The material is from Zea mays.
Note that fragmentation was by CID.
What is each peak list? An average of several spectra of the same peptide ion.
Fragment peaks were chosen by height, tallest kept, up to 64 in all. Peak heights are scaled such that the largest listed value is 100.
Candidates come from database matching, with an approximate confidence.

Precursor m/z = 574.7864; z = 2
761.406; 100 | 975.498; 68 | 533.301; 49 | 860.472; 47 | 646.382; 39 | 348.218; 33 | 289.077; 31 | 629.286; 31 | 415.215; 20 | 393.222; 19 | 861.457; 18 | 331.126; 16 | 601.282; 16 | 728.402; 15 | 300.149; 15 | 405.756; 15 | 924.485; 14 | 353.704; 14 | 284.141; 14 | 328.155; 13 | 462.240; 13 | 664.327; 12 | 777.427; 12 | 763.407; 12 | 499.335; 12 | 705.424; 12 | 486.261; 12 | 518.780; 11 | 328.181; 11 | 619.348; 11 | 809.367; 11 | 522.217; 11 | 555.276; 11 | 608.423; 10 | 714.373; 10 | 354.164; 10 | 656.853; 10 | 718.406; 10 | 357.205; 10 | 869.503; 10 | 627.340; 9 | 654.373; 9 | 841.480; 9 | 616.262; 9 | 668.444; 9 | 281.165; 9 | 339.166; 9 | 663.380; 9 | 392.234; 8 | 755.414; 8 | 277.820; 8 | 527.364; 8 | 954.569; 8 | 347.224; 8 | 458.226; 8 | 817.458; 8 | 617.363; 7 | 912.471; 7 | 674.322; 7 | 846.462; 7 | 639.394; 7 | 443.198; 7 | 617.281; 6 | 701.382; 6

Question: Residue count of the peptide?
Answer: 9 residues in total.

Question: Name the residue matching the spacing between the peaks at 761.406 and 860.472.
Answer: Difference 99.066, in line with valine (V) (residue mass 99.068).

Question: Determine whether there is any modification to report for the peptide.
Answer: Yes, this peptide carries acetylation on the N-terminus.

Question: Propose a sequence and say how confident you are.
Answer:
1. [Acetyl]-MDVDLWISK (confidence 99%)

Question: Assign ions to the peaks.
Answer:
  289.08 b2
  328.18 VDL internal
  347.22 y3
  533.30 y4
  616.26 b5
  646.38 y5
  761.41 y6
  860.47 y7
  975.50 y8